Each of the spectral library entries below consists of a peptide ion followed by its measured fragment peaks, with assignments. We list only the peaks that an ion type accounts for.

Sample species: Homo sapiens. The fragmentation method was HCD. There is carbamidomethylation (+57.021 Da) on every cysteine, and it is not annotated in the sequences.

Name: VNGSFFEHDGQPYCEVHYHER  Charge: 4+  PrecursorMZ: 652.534
```text
- mz = 197.092 y = 252 assignment = b2-NH3
- mz = 214.119 y = 238 assignment = b2
- mz = 253.093 y = 100 assignment = HD internal
- mz = 271.140 y = 64 assignment = b3
- mz = 277.118 y = 99 assignment = FE internal
- mz = 292.128 y = 108 assignment = GSF internal
- mz = 304.161 y = 110 assignment = y2
- mz = 371.175 y = 261 assignment = y5 2+
- mz = 389.146 y = 142 assignment = CEV internal
- mz = 420.708 y = 172 assignment = y6 2+
- mz = 438.174 y = 125 assignment = HDGQ internal
- mz = 441.220 y = 396 assignment = y3
- mz = 550.198 y = 165 assignment = PYCE internal
- mz = 565.246 y = 182 assignment = y8 2+
- mz = 604.285 y = 534 assignment = y4
- mz = 609.593 y = 203 assignment = y14 3+
- mz = 695.304 y = 999 assignment = y10 2+
- mz = 701.630 y = 166 assignment = y16 3+
- mz = 701.963 y = 290 assignment = y16 3+ isotope
- mz = 741.343 y = 767 assignment = y5
- mz = 750.657 y = 284 assignment = y17 3+
- mz = 779.666 y = 150 assignment = y18 3+
- mz = 787.843 y = 299 assignment = y12 2+
- mz = 798.675 y = 511 assignment = y19 3+
- mz = 836.682 y = 297 assignment = y20 3+
- mz = 837.018 y = 498 assignment = y20 3+ isotope
- mz = 840.414 y = 308 assignment = y6
- mz = 845.358 y = 235 assignment = y13 2+
- mz = 913.888 y = 356 assignment = y14 2+
- mz = 969.446 y = 278 assignment = y7
- mz = 978.411 y = 139 assignment = y15 2+
- mz = 1051.942 y = 174 assignment = y16 2+
- mz = 1129.484 y = 416 assignment = y8
- mz = 1389.601 y = 301 assignment = y10
```
Est. probability: 0.99

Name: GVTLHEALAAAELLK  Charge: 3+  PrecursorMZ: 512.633
```text
- mz = 110.072 y = 259 assignment = immonium H
- mz = 115.087 y = 124 assignment = AA-CO internal
- mz = 129.102 y = 999 assignment = a2
- mz = 130.086 y = 103 assignment = y1-NH3
- mz = 143.082 y = 133 assignment = AA internal
- mz = 147.113 y = 154 assignment = y1
- mz = 157.097 y = 156 assignment = b2
- mz = 201.087 y = 75 assignment = EA internal
- mz = 260.197 y = 144 assignment = y2
- mz = 267.108 y = 62 assignment = HE internal
- mz = 272.126 y = 106 assignment = AAE internal
- mz = 314.170 y = 85 assignment = EAL internal
- mz = 343.163 y = 35 assignment = AAAE internal
- mz = 345.682 y = 35 assignment = b7-H2O 2+
- mz = 352.199 y = 135 assignment = TLH internal
- mz = 373.281 y = 139 assignment = y3
- mz = 385.206 y = 81 assignment = EALA internal
- mz = 481.240 y = 95 assignment = TLHE internal
- mz = 502.322 y = 123 assignment = y4
- mz = 573.362 y = 295 assignment = y5
- mz = 583.333 y = 295 assignment = y11 2+
- mz = 637.332 y = 71 assignment = b6
- mz = 644.396 y = 385 assignment = y6
- mz = 690.391 y = 106 assignment = y13 2+
- mz = 708.364 y = 222 assignment = b7
- mz = 715.435 y = 386 assignment = y7
- mz = 821.452 y = 126 assignment = b8
- mz = 828.511 y = 72 assignment = y8
- mz = 892.485 y = 61 assignment = b9
- mz = 899.549 y = 80 assignment = y9
- mz = 1028.590 y = 98 assignment = y10
```
Est. probability: 0.99